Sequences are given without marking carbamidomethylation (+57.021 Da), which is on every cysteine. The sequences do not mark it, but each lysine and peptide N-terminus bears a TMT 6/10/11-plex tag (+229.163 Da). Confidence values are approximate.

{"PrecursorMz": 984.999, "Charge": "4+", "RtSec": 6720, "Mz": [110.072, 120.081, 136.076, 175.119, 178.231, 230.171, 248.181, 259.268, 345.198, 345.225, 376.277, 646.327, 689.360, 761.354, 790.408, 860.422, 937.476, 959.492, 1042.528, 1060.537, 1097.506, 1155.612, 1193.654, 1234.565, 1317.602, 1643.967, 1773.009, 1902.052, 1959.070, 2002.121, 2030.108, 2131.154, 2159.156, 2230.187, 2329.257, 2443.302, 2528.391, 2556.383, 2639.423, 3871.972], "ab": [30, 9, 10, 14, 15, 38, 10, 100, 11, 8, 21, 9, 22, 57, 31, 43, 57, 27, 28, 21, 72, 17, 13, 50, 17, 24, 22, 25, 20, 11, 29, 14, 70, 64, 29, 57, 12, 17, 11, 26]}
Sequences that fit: {"DATEDVVTILKEEGAEAVGGIM(ox)HCFTGSAEVAR": 0.99}
PTMs: oxidation on M22
Molecular formula: C162[13C]8H276N42[15N]2O58S2
Theoretical neutral mass: 3935.9651 Da
Intensity explained: 84%
Bonds covered: 24 of 32
Species: Bacillus subtilis
Fragment ions:
- 110.072: H immonium
- 120.081: F immonium
- 175.119: y(1)
- 230.171: cleaved tag
- 345.198: b(1)
- 345.225: y(3)
- 646.327: b(4)
- 689.360: y(7)
- 761.354: b(5)
- 790.408: y(8)
- 860.422: b(6)
- 937.476: y(9)
- 959.492: b(7)
- 1042.528: b(8)-H2O
- 1060.537: b(8)
- 1097.506: y(10)
- 1155.612: b(9)-H2O
- 1193.654: b(19) 2+
- 1234.565: y(11)
- 1317.602: y(12)-CH4SO
- 1643.967: b(11)
- 1773.009: b(12)
- 1902.052: b(13)
- 1959.070: b(14)
- 2002.121: a(15)
- 2030.108: b(15)
- 2131.154: a(16)
- 2159.156: b(16)
- 2230.187: b(17)
- 2329.257: b(18)
- 2443.302: b(20)
- 2528.391: a(21)
- 2556.383: b(21)
- 2639.423: b(22)-CH4SO

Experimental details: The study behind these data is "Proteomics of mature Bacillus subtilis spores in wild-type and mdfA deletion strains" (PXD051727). Biological source: Bacillus subtilis PY79. Proteins were cut into peptides with trypsin. The mass spectrometer was Orbitrap Fusion.